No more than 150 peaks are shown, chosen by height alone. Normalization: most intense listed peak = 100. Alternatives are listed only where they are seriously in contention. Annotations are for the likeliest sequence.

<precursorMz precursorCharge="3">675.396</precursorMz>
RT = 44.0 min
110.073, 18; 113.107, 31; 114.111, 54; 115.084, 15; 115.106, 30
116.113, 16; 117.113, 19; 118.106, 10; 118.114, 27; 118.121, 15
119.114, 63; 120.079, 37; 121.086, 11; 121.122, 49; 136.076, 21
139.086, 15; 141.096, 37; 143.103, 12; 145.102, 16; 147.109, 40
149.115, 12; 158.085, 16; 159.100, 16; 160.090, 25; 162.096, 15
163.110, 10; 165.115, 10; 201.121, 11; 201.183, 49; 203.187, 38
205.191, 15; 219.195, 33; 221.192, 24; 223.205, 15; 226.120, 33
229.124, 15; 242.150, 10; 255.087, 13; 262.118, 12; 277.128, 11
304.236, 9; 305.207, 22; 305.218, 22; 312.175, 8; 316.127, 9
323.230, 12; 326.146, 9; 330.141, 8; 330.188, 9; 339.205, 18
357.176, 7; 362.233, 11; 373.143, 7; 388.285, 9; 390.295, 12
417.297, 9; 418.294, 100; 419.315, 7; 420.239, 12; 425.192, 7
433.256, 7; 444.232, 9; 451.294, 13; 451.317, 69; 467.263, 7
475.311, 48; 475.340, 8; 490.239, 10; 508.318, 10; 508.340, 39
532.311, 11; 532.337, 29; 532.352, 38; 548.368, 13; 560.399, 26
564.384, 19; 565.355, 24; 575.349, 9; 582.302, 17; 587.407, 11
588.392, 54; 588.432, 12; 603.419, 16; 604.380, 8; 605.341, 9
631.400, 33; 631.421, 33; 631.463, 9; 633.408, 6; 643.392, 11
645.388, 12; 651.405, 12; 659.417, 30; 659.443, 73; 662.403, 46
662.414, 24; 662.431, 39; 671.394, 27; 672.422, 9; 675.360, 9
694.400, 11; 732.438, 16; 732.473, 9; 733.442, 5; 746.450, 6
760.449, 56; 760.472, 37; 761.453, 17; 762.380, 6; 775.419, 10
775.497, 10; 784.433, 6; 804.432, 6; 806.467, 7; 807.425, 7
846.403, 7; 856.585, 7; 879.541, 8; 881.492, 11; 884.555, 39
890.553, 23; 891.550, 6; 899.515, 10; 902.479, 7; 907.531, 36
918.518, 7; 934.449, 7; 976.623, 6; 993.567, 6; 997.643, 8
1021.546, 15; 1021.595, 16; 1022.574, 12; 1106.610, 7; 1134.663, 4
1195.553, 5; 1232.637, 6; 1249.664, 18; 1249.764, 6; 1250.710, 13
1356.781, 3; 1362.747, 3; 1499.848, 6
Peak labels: y1 +K[iTRAQ8plex] at 451.317 | y2 +N at 565.355 | y3 +P at 662.414 | y4 +L at 775.497 | y11(2+) at 775.419 | b1 +[iTRAQ8plex]-L at 418.294 | b2 +G at 475.311 | b3 +G at 532.337 | b4 +V at 631.400 | b5 +E at 760.449 | b6 +F at 907.531 | b7 +N at 1021.546 | b9 +ID at 1249.664 | b10 +L at 1362.747 | y3-NH3 at 645.388 | b9-NH3 at 1232.637 | a1 at 390.295 | reporter ion at 113.107 | reporter ion at 114.111 | reporter ion at 115.106 | reporter ion at 116.113 | reporter ion at 117.113 | reporter ion at 118.106 | reporter ion at 118.114 | reporter ion at 118.121 | reporter ion at 119.114 | reporter ion at 121.122 | b5 isotope at 761.453
Rank 1: [iTRAQ8plex]-LGGVEFNIDLPNK[iTRAQ8plex]
Reliability: confident
Molecular formula: C78[13C]14H150N22[15N]2O26
Theoretical neutral mass: 2023.1563 Da
Species: Mus musculus

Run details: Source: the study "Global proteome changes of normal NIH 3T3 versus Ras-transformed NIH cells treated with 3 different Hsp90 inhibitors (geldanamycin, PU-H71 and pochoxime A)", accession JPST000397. Origin (species): Mus musculus. Sample conditions: material: cultured fibroblast cells; time: 24 h treatment; medium: DMEM with 10% fetal bovine serum; mixed in run: normal NIH-3T3 and Ras-transformed NIH-3T3 cells treated with vehicle (DMSO), geldanamycin, PU-H71 or pochoxime A. Protease: trypsin. The instrument used was TripleTOF 5600.